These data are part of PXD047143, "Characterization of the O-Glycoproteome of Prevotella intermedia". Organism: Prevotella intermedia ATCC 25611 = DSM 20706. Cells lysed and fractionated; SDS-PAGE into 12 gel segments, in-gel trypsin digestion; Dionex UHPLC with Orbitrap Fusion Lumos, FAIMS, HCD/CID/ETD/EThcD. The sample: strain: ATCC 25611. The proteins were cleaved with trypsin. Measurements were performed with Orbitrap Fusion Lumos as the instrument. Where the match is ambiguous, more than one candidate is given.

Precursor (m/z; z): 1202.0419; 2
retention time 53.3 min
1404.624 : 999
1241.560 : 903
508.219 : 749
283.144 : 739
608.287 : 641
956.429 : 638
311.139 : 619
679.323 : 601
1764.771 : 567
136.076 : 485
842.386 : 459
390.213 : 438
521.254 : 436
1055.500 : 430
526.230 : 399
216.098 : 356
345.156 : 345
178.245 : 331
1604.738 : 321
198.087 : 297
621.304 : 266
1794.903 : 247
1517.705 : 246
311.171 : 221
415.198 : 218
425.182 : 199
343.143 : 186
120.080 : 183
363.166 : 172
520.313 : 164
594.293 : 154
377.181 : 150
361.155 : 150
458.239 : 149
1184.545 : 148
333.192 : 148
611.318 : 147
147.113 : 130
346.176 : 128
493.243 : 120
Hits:
1) YFNTIC[Carbamidomethyl]SIYGEVNYASMGWK, 99%
Monoisotopic mass: 2402.0711 Da; Intensity explained: 87%; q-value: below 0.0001
Matched peaks: 120.080 -> immonium F, 136.076 -> immonium Y, 147.113 -> y1, 198.087 -> internal-NT-18, 216.098 -> internal-NT, 283.144 -> a2, 311.139 -> b2, 333.192 -> y2, 343.143 -> internal-IC[Carbamidomethyl]S-18, 345.156 -> internal-FNT-18, 361.155 -> internal-IC[Carbamidomethyl]S, 363.166 -> internal-FNT, 377.181 -> internal-VNY, 390.213 -> y3, 425.182 -> b3, 508.219 -> b4-18, 521.254 -> y4, 526.230 -> b4, 608.287 -> y5, 621.304 -> b5-18, 679.323 -> y6, 842.386 -> y7, 956.429 -> y8, 1055.500 -> y9, 1184.545 -> y10, 1241.560 -> y11, 1404.624 -> y12, 1517.705 -> y13, 1604.738 -> y14, 1764.771 -> y15